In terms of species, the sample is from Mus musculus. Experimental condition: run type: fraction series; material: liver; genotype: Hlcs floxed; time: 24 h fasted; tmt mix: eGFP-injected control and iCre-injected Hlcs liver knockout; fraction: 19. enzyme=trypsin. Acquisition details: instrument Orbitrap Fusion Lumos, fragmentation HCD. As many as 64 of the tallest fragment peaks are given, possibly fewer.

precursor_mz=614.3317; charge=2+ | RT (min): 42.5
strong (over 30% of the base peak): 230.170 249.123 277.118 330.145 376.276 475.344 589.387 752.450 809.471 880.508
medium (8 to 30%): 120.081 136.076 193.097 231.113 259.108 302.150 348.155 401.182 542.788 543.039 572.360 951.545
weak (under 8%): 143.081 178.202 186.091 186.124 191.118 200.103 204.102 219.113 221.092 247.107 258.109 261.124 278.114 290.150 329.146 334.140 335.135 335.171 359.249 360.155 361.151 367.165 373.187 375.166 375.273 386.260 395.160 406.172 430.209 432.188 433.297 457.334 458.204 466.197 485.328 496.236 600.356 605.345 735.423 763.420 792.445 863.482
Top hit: EFAAGYNVK[+229.1629]
Conf.: 0.99
Modified residues: a TMT 6/10/11-plex tag on K9
Elemental formula: C54[13C]4H87N12[15N]O16
Matched intensity: 83%
Bond coverage: 7 of 8
Neutral mass: 1226.649 Da
What each peak is:
m/z 120.081: immonium F
m/z 136.076: immonium Y
m/z 143.081: int. AA
m/z 191.118: int. FA-CO
m/z 193.097: int. GY-CO
m/z 200.103: int. AAG
m/z 219.113: int. FA
m/z 221.092: int. GY
m/z 230.170: cleaved tag
m/z 249.123: a2
m/z 259.108: b2-H2O
m/z 277.118: b2
m/z 278.114: int. YN
m/z 290.150: int. FAA
m/z 330.145: b3-H2O
m/z 335.135: int. GYN
m/z 348.155: b3
m/z 359.249: y1-NH3
m/z 376.276: y1
m/z 401.182: b4-H2O
m/z 406.172: int. AGYN
m/z 457.334: y2-H2O
m/z 458.204: b5-H2O
m/z 475.344: y2
m/z 572.360: y3-NH3
m/z 589.387: y3
m/z 735.423: y4-NH3
m/z 752.450: y4
m/z 792.445: y5-NH3
m/z 809.471: y5
m/z 863.482: y6-NH3
m/z 880.508: y6
m/z 951.545: y7